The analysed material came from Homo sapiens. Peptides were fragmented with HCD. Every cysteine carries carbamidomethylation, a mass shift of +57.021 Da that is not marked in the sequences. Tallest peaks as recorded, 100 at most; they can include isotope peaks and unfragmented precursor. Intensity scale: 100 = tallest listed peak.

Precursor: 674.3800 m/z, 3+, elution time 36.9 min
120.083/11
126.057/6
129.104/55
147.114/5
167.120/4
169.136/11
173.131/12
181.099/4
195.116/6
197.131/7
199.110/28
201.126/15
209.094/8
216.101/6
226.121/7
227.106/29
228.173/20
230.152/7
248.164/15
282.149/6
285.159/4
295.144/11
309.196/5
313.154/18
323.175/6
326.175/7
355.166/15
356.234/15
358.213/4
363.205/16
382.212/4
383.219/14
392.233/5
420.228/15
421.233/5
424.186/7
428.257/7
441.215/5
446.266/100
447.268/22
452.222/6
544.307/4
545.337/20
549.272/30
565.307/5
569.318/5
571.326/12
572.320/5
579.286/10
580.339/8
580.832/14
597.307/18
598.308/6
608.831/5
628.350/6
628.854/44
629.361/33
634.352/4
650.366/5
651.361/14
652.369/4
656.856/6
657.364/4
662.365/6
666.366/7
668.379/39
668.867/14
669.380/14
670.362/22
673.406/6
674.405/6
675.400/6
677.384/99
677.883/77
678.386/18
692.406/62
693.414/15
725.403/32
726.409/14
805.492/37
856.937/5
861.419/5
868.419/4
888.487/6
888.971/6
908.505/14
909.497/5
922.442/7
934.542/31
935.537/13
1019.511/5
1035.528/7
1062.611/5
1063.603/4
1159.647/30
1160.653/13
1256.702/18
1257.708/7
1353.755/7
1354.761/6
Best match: VKQPSQPPPQEIFVPTTK, 99%
Monoisotopic mass: 2020.0993 Da; Precursor error: +9.3 ppm; Protein: Small proline-rich protein 3 (SPRR3, Q9UBC9); Protein positions: 21-38; Observed mass: 2020.118 Da; Order not fixed by the main ion series: V1-K2, P4-Q6, P9-Q10, P15-T16
Fragment assignments: 120.083 is imm F, 129.104 is y(1)-H2O, 147.114 is y(1), 167.120 is int PP-CO, 169.136 is int VP-CO, 181.099 is int PT-H2O, 195.116 is int PP, 197.131 is int VP, 199.110 is int PT, 216.101 is int SQ, 226.121 is int QP, 228.173 is b(2), 230.152 is y(2)-H2O, 248.164 is y(2), 295.144 is int QPS-H2O, 313.154 is int QPS, 323.175 is int QPP, 326.175 is b(6)-NH3^2, 355.166 is int PQE, 356.234 is b(3), 383.219 is b(7)^2, 420.228 is int QPPP, 421.233 is int QPPP+i, 428.257 is y(4)-H2O, 441.215 is int QPSQ, 446.266 is y(4), 447.268 is y(4)+i, 452.222 is int PPQE, 544.307 is b(10)^2, 545.337 is y(5), 549.272 is int PPPQE, 565.307 is int PPQEI, 571.326 is y(10)-H2O^2, 608.831 is b(11)^2, 628.854 is y(11)^2, 629.361 is y(11)^2+i, 650.366 is b(6)-H2O, 651.361 is b(6)-NH3, 652.369 is b(6)-NH3+i, 656.856 is b(12)-NH3^2, 657.364 is b(12)-NH3^2+i, 668.379 is b(6), 668.867 is y(12)-NH3^2, 669.380 is b(6)+i, 677.384 is y(12)^2, 677.883 is y(12)^2+i, 678.386 is y(12)^2+2i, 692.406 is y(6), 693.414 is y(6)+i, 805.492 is y(7), 888.487 is y(16)-H2O^2, 888.971 is y(16)-NH3^2, 934.542 is y(8), 935.537 is y(8)+i, 1159.647 is y(10), 1160.653 is y(10)+i, 1256.702 is y(11), 1257.708 is y(11)+i, 1353.755 is y(12), 1354.761 is y(12)+i